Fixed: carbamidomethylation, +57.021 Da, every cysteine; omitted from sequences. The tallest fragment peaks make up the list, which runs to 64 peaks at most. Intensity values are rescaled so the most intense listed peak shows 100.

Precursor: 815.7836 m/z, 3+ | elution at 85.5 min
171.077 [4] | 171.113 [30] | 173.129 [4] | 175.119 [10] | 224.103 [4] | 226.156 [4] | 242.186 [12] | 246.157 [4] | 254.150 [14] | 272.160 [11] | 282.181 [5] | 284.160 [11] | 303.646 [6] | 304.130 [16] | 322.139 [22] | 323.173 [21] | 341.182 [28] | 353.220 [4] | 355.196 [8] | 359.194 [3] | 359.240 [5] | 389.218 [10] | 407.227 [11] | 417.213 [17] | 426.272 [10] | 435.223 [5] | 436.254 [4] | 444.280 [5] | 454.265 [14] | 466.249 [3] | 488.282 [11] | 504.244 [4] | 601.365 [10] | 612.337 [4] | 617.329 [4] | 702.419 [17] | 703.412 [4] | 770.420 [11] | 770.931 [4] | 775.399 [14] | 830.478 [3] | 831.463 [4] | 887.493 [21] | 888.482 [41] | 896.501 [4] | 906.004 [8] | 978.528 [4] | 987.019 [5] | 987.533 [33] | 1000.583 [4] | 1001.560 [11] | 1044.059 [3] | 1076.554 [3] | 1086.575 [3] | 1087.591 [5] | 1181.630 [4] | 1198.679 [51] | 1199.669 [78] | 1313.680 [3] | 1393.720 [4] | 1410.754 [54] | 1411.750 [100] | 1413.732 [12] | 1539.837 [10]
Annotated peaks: 175.119 y1+; 246.157 y2+; 359.240 y3+; 488.282 y4+; 601.365 y5+; 702.419 y6+; 831.463 y7+; 888.482 y8+; 1001.560 y9+; 1199.669 y11+; 1411.750 y13+; 1539.837 y14+; 770.420 y14++; 906.004 y17++; 987.533 y18++; 1087.591 y20++; 171.113 b2+; 272.160 b3+; 359.194 b4+; 1044.059 b20++; 407.227 y7-H2O++; 1393.720 y13-H2O+; 978.528 y18-H2O++; 254.150 b3-H2O+; 341.182 b4-H2O+; 454.265 b5-H2O+; 617.329 b6-H2O+; 775.399 b8-H2O+; 770.931 b15-NH3++; 226.156 int KP; 242.186 int IK; 304.130 int YGT-H2O; 322.139 int YGT; 435.223 int IYGT
Suggested sequence: VATSIYGTIKPDPTLGQ[Deamidated]TIEIAR
Assignment confidence: fairly confident, 95%
Mods: deamidation on Q17; Monoisotopic mass: 2444.3163 Da; Precursor mass error: +5.2 ppm; Intensity explained: 66%; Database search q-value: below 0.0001; Source protein: Aldehyde-alcohol dehydrogenase (adhE, A0AAX1K2M4); Protein positions: 519-541; Protein's organism: Streptococcus mutans; Measured neutral mass: 2444.329 Da; Order not shown by the fragments: V1-A2, G7-I9, P11-D12, P13-T14

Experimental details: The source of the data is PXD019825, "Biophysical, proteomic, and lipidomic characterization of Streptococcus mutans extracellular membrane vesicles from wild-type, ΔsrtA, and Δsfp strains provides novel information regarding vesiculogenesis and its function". The sample was prepared from Streptococcus mutans serotype C. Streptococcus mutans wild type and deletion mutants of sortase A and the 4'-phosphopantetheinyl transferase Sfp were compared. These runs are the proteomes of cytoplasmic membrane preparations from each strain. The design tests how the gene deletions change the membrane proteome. The sample: material: cytoplasmic membrane; medium: Terleckyj defined medium; genotype: sfp deletion. The sample was digested using trypsin. MS instrument: Q Exactive HF.